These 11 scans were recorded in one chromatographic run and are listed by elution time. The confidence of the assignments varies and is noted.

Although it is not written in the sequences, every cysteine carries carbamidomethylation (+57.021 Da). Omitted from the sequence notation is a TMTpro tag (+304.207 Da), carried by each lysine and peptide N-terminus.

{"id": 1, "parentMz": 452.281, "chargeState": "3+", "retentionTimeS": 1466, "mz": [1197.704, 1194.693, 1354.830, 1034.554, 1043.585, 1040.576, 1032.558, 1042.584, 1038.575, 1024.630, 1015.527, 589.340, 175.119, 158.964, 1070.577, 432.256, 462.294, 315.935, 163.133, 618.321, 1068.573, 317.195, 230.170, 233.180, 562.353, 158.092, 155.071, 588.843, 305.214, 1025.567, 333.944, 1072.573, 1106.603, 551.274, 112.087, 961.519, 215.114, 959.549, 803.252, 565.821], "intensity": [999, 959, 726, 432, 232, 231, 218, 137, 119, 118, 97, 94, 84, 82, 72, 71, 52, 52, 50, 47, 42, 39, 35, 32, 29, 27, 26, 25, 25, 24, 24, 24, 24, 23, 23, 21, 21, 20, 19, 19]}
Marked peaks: 175.119 is y1 +R; 432.256 is y4 +TVG; 618.321 is y6 +GE; 462.294 is b3++ +KGE; 1024.630 is b4 +T; 562.353 is b5++ +V; 158.092 is y1-NH3; 215.114 is y2-NH3; 1354.830 is precursor; 112.087 is immonium R-NH3; 305.214 is cleaved tag
Hits: {"KGETVGR": "90%"}
Formula: C46[13C]14H105N13[15N]4O17
Calculated mass: 1353.8225 Da
Intensity explained: 23%

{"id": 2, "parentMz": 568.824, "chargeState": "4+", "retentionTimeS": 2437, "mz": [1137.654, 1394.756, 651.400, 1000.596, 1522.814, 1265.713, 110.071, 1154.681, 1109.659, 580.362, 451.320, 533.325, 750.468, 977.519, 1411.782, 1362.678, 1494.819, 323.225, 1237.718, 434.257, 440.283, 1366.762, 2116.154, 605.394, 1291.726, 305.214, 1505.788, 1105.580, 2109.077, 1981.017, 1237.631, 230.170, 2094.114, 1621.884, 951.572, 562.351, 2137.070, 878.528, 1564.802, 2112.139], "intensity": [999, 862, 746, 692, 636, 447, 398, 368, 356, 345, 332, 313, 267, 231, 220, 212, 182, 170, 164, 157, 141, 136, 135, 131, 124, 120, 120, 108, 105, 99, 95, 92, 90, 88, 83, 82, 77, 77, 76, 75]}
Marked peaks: no ion series assigned
Hits: no confident match

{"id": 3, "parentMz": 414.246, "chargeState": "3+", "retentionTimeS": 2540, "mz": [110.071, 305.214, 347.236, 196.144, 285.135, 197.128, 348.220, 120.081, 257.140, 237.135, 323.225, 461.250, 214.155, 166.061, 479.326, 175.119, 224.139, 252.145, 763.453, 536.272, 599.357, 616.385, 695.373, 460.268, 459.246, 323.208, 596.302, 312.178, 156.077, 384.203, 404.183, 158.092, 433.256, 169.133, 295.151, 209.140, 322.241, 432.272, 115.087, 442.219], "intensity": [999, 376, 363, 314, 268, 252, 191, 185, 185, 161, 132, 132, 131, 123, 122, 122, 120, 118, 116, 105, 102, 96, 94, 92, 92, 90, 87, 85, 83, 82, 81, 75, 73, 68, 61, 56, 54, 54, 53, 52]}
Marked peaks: no ion series assigned
Hits: none found

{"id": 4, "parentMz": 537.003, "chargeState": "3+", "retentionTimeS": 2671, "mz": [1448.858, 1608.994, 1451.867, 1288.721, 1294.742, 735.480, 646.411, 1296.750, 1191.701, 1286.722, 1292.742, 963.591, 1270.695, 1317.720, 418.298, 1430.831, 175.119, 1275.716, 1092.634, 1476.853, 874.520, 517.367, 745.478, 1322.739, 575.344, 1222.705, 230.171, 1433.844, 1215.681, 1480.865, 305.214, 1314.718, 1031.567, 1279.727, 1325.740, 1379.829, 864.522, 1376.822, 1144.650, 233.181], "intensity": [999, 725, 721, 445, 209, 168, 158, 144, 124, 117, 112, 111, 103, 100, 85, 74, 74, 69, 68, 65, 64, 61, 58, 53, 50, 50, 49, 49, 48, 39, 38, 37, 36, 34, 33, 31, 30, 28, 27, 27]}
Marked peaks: no ion series assigned
Hits: none found

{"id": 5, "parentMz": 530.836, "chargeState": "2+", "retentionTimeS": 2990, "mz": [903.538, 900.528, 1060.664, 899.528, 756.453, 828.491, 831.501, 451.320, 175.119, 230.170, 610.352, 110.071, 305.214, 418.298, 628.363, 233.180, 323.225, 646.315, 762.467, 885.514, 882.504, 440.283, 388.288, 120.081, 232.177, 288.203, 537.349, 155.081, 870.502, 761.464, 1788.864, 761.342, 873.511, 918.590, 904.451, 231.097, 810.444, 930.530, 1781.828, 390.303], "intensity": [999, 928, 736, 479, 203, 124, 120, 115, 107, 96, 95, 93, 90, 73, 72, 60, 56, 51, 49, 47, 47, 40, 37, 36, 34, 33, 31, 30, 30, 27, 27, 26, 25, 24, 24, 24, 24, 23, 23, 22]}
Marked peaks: no ion series assigned
Hits: unknown

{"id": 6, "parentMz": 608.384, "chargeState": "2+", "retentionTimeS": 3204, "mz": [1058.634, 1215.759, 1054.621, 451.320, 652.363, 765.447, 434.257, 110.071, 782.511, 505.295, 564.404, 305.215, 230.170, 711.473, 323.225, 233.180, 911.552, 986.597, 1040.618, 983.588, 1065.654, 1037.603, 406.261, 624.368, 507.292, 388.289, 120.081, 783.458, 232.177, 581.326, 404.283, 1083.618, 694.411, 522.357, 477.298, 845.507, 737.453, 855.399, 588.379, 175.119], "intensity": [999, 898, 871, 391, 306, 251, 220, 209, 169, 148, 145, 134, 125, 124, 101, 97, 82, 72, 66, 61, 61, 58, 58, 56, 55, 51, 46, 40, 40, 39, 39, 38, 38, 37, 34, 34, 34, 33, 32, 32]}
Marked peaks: no ion series assigned
Hits: none found

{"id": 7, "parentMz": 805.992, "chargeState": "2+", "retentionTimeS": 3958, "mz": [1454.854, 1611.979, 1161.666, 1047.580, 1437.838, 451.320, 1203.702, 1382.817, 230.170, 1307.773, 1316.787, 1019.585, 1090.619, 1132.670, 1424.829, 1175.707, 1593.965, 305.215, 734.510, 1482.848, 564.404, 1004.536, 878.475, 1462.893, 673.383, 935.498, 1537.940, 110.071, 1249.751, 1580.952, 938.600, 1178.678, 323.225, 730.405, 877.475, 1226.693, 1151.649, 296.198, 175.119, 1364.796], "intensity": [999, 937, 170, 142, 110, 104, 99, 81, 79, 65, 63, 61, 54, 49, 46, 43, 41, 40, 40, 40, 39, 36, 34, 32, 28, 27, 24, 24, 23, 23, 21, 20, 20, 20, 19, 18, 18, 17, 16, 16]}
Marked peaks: 451.320 is y1 +K; 564.404 is y2 +L; 734.510 is y4 +GL; 1249.751 is y9; 877.475 is b6; 1047.580 is b8 +GL; 1019.585 is a8; 305.215 is cleaved tag
Hits: {"GEAAFPGLLK": "65%"}

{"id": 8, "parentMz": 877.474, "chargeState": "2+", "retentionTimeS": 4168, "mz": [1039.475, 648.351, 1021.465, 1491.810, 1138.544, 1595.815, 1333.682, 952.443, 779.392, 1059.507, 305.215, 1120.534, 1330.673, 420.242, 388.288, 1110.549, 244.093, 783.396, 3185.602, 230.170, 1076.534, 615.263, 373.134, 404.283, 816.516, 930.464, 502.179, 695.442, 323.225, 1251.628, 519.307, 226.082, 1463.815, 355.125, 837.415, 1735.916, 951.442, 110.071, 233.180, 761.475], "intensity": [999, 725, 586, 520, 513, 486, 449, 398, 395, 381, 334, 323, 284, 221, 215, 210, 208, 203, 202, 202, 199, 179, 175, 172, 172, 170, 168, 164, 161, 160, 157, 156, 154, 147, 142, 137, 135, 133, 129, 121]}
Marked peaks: no ion series assigned
Hits: not identified

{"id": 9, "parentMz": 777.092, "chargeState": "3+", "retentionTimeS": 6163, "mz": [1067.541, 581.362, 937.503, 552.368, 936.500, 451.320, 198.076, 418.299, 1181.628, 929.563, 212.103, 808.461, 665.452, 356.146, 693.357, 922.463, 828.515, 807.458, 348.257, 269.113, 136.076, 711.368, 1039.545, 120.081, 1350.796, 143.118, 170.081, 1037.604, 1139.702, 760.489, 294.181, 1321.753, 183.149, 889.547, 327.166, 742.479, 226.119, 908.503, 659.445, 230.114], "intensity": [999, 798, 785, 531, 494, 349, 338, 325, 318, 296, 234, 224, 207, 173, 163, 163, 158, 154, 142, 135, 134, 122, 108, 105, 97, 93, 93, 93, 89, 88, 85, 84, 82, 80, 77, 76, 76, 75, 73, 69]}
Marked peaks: no ion series assigned
Hits: none found

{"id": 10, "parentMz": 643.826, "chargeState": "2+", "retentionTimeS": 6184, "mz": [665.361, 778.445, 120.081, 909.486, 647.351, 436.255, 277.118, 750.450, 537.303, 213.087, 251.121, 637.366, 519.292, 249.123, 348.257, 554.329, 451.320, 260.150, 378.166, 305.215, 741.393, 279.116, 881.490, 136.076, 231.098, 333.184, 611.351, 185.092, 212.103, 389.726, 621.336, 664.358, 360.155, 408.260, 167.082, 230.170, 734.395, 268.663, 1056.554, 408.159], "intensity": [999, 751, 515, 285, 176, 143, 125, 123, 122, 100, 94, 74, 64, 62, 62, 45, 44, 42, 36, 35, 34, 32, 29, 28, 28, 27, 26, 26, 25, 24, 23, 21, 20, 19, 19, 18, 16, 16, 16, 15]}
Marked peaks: no ion series assigned
Hits: none found

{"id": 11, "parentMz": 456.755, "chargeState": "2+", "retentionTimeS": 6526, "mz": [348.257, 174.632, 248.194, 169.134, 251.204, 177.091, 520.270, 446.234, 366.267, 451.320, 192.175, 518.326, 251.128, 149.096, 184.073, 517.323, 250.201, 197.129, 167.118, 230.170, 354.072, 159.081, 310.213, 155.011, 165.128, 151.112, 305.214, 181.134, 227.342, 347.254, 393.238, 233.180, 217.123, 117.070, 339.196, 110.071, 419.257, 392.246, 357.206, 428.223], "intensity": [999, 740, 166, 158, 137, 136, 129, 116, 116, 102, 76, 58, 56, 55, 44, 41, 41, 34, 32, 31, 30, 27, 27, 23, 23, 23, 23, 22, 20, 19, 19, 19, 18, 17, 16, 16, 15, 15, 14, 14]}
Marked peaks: no ion series assigned
Hits: no reliable match

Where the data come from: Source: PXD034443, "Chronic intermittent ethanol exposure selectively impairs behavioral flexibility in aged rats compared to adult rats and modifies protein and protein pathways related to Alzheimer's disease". Species sampled: Rattus norvegicus. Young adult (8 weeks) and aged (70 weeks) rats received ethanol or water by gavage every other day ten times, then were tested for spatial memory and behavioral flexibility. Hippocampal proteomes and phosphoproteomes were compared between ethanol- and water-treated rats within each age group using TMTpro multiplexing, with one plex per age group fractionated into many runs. Sample conditions: material: hippocampus; time: aged (70 weeks old at start); tmt mix: ethanol gavage and water gavage rats; fraction: 7. Protein digestion was performed with trypsin. Data were collected on Q Exactive HF.